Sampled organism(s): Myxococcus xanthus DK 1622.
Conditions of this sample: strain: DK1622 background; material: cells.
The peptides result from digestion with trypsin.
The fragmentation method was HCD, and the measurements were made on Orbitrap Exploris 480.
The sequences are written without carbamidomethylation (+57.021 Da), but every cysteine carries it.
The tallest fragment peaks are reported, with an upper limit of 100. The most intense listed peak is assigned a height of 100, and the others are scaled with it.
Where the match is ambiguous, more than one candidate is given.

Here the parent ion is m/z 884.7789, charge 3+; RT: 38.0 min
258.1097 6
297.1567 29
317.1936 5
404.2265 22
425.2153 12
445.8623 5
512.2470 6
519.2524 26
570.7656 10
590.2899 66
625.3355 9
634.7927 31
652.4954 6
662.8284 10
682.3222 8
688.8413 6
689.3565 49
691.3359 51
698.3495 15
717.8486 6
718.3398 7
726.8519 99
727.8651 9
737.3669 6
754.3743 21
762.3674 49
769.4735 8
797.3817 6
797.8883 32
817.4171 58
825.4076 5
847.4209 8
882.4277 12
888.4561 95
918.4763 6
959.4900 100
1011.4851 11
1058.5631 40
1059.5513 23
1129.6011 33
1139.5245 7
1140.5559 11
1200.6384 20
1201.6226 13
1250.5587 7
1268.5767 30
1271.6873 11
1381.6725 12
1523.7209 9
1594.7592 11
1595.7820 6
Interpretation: GAPAQSLEQEQELAAAVAAQVADSAAR
Probability correct: 99%
Mods: none
Chemical formula: C110H182N34O42
Backbone bonds with an ion: 21 of 26
Organism: Myxococcus xanthus
Neutral mass: 2651.315 Da
Explained peaks: 258.1097 is EQ internal, 297.1567 is b4, 317.1936 is y3, 404.2265 is y4, 425.2153 is b5, 512.2470 is b6, 519.2524 is y5, 590.2899 is y6, 625.3355 is b7, 689.3565 is y7, 754.3743 is b8, 817.4171 is y8, 882.4277 is b9, 888.4561 is y9, 959.4900 is y10, 1011.4851 is b10, 1058.5631 is y11, 1129.6011 is y12, 1139.5245 is b11, 1200.6384 is y13, 1250.5587 is b12-H2O, 1268.5767 is b12, 1271.6873 is y14, 1381.6725 is b13, 1523.7209 is b15, 1594.7592 is b16